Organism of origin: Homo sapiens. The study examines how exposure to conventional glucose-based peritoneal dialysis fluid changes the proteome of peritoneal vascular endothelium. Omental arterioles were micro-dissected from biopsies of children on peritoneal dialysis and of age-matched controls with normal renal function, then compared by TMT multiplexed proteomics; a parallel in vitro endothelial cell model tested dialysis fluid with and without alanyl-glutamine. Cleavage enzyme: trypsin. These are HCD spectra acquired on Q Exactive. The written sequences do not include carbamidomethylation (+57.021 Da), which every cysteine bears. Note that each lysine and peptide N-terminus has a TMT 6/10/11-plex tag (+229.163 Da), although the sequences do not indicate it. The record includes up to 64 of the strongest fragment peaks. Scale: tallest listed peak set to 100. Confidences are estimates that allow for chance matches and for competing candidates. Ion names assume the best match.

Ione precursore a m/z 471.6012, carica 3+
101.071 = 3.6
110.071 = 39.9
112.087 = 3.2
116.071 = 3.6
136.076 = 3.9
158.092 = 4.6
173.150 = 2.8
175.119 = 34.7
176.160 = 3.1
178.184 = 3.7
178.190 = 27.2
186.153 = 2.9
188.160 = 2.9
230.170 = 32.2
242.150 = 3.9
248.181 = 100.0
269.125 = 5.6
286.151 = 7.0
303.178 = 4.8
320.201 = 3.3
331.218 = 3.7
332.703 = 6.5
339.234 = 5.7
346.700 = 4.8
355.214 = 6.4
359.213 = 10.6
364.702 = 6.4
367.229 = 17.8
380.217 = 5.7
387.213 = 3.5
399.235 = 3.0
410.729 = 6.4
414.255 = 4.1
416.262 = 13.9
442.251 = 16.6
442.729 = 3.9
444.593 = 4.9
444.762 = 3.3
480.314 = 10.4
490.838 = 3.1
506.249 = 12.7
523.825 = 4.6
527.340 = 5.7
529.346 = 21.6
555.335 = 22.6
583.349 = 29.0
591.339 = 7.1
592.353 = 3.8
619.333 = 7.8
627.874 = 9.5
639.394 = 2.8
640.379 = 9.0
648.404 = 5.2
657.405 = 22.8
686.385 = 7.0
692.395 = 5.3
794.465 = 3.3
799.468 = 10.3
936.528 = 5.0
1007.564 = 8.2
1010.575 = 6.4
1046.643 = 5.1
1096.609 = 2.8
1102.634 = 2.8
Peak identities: 175.119 is y1 +R | 303.178 is y2 +Q | 416.262 is y3 +I | 529.346 is y4 +I | 657.405 is y5 +Q | 794.465 is y6 +H | 359.213 is b1 +E | 506.249 is b2 +M[+15.9949] | 619.333 is b3 +L | 442.729 is b5++ +HQ | 158.092 is y1-NH3 | 286.151 is y2-NH3 | 399.235 is y3-NH3 | 640.379 is y5-NH3 | 442.251 is b2-CH4SO | 555.335 is b3-CH4SO | 692.395 is b4-CH4SO | 331.218 is a1 | 591.339 is a3 | 101.071 is Imm-Q | 110.071 is Imm-H | 112.087 is Imm-R-NH3 | 230.170 is cleaved tag
Possible identities: {"EM[+15.9949]LHQIIQR": 0.99}
Elemental formula: C58[13C]4H106N17[15N]O17S | Calculated mass: 1411.7809 Da | Mass error: +0.6 ppm | Matched intensity: 45% | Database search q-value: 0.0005 | Protein's organism: Homo sapiens | Measured neutral mass: 1411.782 Da | Residues the ladder does not order: none